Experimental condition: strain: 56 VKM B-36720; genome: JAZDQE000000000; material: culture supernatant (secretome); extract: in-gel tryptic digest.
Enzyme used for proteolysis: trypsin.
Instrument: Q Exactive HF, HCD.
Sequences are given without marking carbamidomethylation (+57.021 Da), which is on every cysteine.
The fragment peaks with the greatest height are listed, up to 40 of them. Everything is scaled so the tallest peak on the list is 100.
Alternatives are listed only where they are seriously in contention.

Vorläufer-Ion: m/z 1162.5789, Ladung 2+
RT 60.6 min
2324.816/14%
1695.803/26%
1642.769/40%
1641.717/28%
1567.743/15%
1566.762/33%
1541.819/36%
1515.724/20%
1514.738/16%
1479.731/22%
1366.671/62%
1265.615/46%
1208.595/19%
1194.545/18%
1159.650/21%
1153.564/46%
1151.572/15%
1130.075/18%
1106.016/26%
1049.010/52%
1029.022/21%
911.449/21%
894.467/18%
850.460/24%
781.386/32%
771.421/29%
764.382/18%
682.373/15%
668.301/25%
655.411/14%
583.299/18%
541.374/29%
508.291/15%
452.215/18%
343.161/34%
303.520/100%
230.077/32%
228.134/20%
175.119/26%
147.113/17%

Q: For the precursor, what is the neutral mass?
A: 2323.143 Da [(m/z − 1.00728) × 2].

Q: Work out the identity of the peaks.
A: 175.119: y1+ +R | 668.301: y5+ | 781.386: y6+ +L | 894.467: y7+ +I | 1151.572: y10+ +GAE | 1208.595: y11+ +G | 1265.615: y12+ +G | 1366.671: y13+ +T | 1479.731: y14+ +L | 1566.762: y15+ +S | 1695.803: y16+ +E | 1153.564: parent-H2O++

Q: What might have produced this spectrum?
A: LMDVGLESLTGGGAEILSDQYR
Certainty: almost certain

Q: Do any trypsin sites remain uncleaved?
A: Zero missed sites.

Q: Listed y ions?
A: y1, y5, y6, y7, y10, y11, y12, y13, y14, y15 and y16.